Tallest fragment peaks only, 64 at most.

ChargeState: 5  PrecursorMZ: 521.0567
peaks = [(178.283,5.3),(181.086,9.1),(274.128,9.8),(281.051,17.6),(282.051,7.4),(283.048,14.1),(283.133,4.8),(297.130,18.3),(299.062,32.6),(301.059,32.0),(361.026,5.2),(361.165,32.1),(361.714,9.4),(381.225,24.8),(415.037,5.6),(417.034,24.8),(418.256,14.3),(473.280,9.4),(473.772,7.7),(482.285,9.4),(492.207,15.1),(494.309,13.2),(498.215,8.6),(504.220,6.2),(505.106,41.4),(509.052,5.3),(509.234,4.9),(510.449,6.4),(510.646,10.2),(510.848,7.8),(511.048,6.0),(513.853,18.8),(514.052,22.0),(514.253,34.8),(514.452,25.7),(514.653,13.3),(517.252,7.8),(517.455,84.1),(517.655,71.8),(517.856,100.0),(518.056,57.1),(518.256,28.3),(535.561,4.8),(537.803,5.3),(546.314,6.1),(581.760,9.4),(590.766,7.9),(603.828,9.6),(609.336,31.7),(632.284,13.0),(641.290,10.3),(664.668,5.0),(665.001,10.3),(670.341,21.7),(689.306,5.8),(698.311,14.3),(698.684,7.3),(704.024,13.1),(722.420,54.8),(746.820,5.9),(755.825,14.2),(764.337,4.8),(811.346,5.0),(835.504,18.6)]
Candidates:
#1 RGM(ox)MTTVHSYTNDQQILDLPHK, 90%
#2 RGMM(ox)TTVHSYTNDQQILDLPHK, 10%
Mods: oxidation on M3
Calculated mass: 2600.2475 Da
Error: -0.2 ppm
Intensity explained: 66%
Cleavages seen: 14 of 21
From protein: Glyceraldehyde-3-phosphate dehydrogenase 1 (gapA, P09124)
Protein positions: 172-193
Protein's organism: Bacillus subtilis
Residues the ladder does not order: R1-M3, T6-S9, P20-K22
Peaks accounted for, assuming the first:
* 181.09 = b3^2
* 297.13 = b5^2
* 361.17 = b3
* 361.71 = y6^2
* 381.23 = y3
* 418.26 = y7^2
* 473.28 = y8-H2O^2
* 473.77 = y8-NH3^2
* 482.29 = y8^2
* 492.21 = b4
* 494.31 = y4
* 504.22 = b13^3
* 509.23 = b9^2
* 517.46 = precursor-H2O^5
* 517.66 = precursor-NH3^5
* 517.86 = precursor-NH3^5 13C
* 518.06 = precursor-NH3^5 13C2
* 518.26 = precursor-NH3^5 13C3
* 537.80 = y9-NH3^2
* 546.31 = y9^2
* 581.76 = b10-H2O^2
* 590.77 = b10^2
* 603.83 = y10^2
* 609.34 = y5
* 632.28 = b11-H2O^2
* 641.29 = b11^2
* 670.34 = y17^3
* 689.31 = b12-H2O^2
* 698.31 = b12^2
* 704.02 = y18^3
* 722.42 = y6
* 746.82 = b13-H2O^2
* 755.83 = b13^2
* 811.35 = b14-NH3^2
* 835.50 = y7

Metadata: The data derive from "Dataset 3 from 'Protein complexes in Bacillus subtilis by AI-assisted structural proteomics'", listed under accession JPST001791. This one is from Bacillus subtilis subsp. subtilis str. 168. Sample conditions: strain: 168; material: cells, soluble proteome; treatment: in-cell crosslinking with DSSO; extract: crosslinked peptides enriched by cation exchange and size exclusion chromatography. Proteolysis was carried out with trypsin. The spectra were recorded on Orbitrap Fusion Lumos.